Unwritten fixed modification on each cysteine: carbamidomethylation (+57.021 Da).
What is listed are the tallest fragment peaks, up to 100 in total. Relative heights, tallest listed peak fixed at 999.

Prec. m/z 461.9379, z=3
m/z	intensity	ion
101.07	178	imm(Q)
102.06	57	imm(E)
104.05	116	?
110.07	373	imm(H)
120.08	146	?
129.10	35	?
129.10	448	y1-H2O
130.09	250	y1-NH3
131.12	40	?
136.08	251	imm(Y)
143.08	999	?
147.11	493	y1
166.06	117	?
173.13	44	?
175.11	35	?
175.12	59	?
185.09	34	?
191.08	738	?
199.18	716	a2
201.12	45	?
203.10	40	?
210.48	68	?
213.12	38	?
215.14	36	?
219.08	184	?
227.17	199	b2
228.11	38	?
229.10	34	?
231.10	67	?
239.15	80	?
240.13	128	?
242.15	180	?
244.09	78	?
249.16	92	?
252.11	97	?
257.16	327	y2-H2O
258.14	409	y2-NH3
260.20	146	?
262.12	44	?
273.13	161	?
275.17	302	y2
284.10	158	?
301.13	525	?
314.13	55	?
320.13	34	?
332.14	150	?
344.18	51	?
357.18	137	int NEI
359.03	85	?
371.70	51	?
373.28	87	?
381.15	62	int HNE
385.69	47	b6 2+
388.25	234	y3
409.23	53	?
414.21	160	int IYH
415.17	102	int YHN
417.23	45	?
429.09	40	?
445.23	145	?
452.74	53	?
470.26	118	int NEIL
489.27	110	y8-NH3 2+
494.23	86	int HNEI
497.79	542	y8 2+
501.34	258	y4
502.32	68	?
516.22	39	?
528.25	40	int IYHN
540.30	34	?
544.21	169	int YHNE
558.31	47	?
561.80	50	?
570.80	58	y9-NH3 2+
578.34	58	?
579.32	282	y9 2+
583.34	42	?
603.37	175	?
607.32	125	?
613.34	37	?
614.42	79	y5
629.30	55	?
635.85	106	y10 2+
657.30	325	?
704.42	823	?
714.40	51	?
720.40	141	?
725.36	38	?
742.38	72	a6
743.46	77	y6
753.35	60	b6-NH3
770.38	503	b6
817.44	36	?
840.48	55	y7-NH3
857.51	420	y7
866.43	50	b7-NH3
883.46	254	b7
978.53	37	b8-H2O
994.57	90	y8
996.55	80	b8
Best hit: IIYHNEILIQK
Certainty: 0.99
Other contenders: n/a
Molecular formula: C65H106N16O17 | Calculated monoisotopic mass: 1382.7922 Da | Error: -0.2 ppm | Intensity explained: 52% | Precursor neutral mass: 1382.792 Da | Residues whose order the peaks leave open: none

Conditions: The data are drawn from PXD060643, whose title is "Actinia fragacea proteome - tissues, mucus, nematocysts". The sample comes from Actinia fragacea. Sample details: extract: SDT buffer protein extract, trypsin digest. The proteins had been digested by trypsin. Peptides were fragmented with HCD and the spectra were recorded on Q Exactive HF.